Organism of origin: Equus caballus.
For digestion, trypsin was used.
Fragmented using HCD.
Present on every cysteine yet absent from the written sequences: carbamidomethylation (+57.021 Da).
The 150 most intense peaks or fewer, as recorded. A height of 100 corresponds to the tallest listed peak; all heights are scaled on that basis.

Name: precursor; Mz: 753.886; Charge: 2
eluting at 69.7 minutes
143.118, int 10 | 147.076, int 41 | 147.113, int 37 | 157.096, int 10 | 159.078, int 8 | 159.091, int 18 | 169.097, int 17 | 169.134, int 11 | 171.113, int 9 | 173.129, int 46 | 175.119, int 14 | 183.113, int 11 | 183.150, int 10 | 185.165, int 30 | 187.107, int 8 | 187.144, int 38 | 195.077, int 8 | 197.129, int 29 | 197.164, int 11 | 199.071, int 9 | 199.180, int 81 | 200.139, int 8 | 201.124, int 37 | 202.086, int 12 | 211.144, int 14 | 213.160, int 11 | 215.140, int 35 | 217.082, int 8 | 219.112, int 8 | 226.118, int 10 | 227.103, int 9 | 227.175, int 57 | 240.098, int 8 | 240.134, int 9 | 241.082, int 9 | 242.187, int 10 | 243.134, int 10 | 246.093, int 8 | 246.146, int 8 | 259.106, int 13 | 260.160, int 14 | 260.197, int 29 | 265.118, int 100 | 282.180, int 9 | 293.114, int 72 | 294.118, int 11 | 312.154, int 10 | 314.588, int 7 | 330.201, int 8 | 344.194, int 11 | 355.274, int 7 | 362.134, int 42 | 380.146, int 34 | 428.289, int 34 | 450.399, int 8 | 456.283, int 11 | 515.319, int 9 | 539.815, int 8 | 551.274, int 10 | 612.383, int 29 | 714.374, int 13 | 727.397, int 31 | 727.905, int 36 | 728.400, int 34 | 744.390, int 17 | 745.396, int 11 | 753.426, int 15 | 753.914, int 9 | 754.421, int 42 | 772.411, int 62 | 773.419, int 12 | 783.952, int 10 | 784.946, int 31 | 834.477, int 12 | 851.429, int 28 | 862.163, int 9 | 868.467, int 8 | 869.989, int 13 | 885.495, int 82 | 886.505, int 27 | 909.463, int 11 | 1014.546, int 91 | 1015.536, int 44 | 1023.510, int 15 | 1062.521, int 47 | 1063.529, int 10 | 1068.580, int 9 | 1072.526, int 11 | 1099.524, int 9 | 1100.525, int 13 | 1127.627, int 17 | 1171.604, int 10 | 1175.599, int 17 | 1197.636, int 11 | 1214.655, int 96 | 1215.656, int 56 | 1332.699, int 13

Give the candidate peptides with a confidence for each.
* YESLELCRPVLQ (prob. 99%)

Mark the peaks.
mz,ion
147.08,y1
243.13,y2-NH3
260.16,y2
265.12,a2
293.11,b2
294.12,b2 isotope
362.13,b3-H2O
380.15,b3
456.28,y4
612.38,y5
772.41,y6
773.42,y6 isotope
868.47,y7-NH3
885.50,y7
886.51,y7 isotope
1014.55,y8
1127.63,y9
1197.64,y10-NH3
1214.66,y10
1215.66,y10 isotope

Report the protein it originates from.
Clathrin heavy chain (CLTC, A0A3Q2GYQ4), residues 430 to 441.

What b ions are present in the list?
b2 and b3.